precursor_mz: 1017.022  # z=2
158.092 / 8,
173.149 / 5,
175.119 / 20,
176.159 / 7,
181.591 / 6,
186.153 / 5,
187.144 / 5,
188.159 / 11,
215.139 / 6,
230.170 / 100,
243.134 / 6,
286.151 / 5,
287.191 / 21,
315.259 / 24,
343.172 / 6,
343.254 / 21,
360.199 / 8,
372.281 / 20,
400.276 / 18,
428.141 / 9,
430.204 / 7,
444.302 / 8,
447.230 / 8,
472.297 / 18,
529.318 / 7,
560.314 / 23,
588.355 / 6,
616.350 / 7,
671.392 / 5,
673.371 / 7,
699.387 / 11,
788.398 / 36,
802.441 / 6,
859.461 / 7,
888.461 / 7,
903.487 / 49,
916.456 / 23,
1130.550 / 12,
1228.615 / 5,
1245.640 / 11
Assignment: (tmt)-IEGSGDQVDTLELSGGAR
Posterior probability: 0.99
PTMs: a TMT 6/10/11-plex tag on the N-terminus
Explained intensity: 78%
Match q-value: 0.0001
Order not fixed by the main ion series: V8-D9, L11-E12, G15-A17
Interpreted peaks:
158.092 y(1)-NH3
175.119 y(1)
187.144 internal TL-CO
215.139 internal TL
230.170 cleaved tag
243.134 internal LE
286.151 y(3)-NH3
315.259 a(1)
343.172 y(4)-NH3
343.254 b(1)
360.199 y(4)
430.204 y(5)-NH3
444.302 a(2)
447.230 y(5)
472.297 b(2)
529.318 b(3)
560.314 y(6)
588.355 a(4)
616.350 b(4)
673.371 b(5)
788.398 b(6)
802.441 y(8)
888.461 a(7)
903.487 y(9)
916.456 b(7)
1130.550 b(9)
1228.615 y(12)-NH3
1245.640 y(12)

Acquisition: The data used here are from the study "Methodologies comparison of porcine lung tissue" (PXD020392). The sample was prepared from Sus scrofa domesticus. Sample conditions: material: lung tissue; tmt mix: control and hydrogen sulfide inhalation lung samples; fraction: fraction 4. Enzyme used for proteolysis: trypsin. Data were collected with HCD fragmentation on Orbitrap Fusion Lumos.